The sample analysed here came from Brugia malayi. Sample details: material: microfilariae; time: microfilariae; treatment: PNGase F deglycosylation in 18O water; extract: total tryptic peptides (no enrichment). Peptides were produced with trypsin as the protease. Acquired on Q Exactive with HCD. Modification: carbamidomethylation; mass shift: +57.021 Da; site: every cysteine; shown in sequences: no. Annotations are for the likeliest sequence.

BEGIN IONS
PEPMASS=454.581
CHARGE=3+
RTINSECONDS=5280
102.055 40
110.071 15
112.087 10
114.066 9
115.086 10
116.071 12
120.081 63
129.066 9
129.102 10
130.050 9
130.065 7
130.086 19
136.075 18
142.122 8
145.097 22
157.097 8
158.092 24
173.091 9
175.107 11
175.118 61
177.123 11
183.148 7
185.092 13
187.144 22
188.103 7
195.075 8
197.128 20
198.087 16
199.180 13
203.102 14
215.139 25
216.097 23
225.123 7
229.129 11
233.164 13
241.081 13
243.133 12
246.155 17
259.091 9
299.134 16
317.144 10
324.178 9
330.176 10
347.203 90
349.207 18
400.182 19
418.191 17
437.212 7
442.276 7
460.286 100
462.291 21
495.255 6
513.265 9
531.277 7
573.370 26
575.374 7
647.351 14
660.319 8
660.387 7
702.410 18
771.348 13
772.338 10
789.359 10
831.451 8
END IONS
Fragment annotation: 175.12: y1+ +R; 246.16: y2+ +A; 347.20: y3+ +T; 460.29: y4+ +L; 573.37: y5+ +L; 702.41: y6+ +E; 831.45: y7+ +E; 203.10: b2+ +TT; 317.14: b3+ +N; 418.19: b4+ +T; 531.28: b5+ +L; 660.32: b6+ +E; 789.36: b7+ +E; 158.09: y1-NH3+; 229.13: y2-NH3+; 330.18: y3-NH3+; 442.28: y4-H2O+; 185.09: b2-H2O+; 299.13: b3-H2O+; 400.18: b4-H2O+; 513.27: b5-H2O+; 771.35: b7-H2O+; 772.34: b7-NH3+; 175.11: a2+; 145.10: TA-CO internal; 173.09: TA internal; 187.14: TL-CO internal; 188.10: TN-CO internal; 197.13: TL-H2O internal; 198.09: TN-H2O internal; 215.14: TL internal; 216.10: TN internal; 225.12: LE-H2O internal; 241.08: EE-H2O internal; 243.13: LE internal; 259.09: EE internal; 102.06: Imm-E; 112.09: Imm-R-NH3
Ranking:
1) TTNTLEELLTAR 99%
Elemental formula: C57H100N16O22 | Share of listed intensity explained: 69% | Neutral mass: 1360.721 Da | Stretches of unproven order: none